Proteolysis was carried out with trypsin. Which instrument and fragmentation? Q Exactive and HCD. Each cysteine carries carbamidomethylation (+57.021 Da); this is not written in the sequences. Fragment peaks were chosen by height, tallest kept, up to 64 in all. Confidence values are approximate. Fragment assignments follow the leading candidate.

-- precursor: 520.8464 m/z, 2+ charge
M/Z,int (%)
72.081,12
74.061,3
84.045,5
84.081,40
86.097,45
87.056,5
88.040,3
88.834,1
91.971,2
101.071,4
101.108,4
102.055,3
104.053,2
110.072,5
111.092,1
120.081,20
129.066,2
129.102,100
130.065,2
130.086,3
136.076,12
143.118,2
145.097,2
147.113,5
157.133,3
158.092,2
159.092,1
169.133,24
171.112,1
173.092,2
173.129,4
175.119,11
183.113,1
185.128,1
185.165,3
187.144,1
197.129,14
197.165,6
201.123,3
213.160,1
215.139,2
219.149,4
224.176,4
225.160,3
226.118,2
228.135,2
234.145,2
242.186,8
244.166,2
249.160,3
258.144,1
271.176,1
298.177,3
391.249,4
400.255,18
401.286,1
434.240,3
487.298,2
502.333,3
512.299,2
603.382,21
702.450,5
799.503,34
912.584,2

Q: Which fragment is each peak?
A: {"175.119": "y1+ +R", "401.286": "y3+ +LL", "502.333": "y4+ +T", "603.382": "y5+ +T", "702.450": "y6+ +V", "799.503": "y7+ +P", "400.255": "y7++", "912.584": "y8+ +L", "242.186": "b2+ +KL", "158.092": "y1-NH3+", "271.176": "y2-NH3+", "391.249": "y7-H2O++", "224.176": "b2-H2O+", "225.160": "b2-NH3+", "101.108": "a1+", "298.177": "internal PVT", "72.081": "V immonium", "74.061": "T immonium", "84.081": "K-NH3 immonium", "86.097": "L/I immonium"}

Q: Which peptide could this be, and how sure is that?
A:
1. KLPVTTLLR, 0.99

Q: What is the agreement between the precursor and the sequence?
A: Compared with the calculated m/z (520.8450), the error amounts to +2.8 ppm.